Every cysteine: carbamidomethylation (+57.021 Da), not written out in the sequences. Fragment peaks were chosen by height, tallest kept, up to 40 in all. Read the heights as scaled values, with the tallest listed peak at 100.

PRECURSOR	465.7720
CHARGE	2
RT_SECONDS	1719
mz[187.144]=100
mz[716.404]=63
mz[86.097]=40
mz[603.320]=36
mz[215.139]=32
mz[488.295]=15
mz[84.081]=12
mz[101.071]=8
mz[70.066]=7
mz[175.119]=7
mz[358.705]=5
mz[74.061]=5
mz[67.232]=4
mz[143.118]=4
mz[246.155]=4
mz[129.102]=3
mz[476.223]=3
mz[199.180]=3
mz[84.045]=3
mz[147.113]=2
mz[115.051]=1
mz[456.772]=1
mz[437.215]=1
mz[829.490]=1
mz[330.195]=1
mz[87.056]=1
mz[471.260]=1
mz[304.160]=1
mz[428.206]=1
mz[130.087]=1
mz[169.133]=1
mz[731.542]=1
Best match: TLIDK[GG]AR
Confidence in the match: 0.99
Elemental formula: C39H71N13O13 | Theoretical neutral mass: 929.5294 Da | Error: +0.0 ppm | Intensity explained: 83% | Cleavages seen: 6 of 6 | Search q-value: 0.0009 | Protein's organism: Mus musculus | Neutral mass: 929.529 Da | Order taken from the database: none
Peak identities:
a1: 74.061
L/I immonium: 86.097
y1: 175.119
a2: 187.144
b2: 215.139
y2: 246.155
y5²⁺: 358.705
y3: 488.295
y4: 603.320
y5: 716.404
y6: 829.490

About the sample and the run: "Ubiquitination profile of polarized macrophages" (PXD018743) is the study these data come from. Sample source (organism): Mus musculus. Sample details: material: macrophages; treatment: lipopolysaccharide; extract: K-ε-GG ubiquitin remnant peptide enrichment. The sample was digested using trypsin. The mass spectrometer used was Q Exactive, with HCD as the fragmentation method.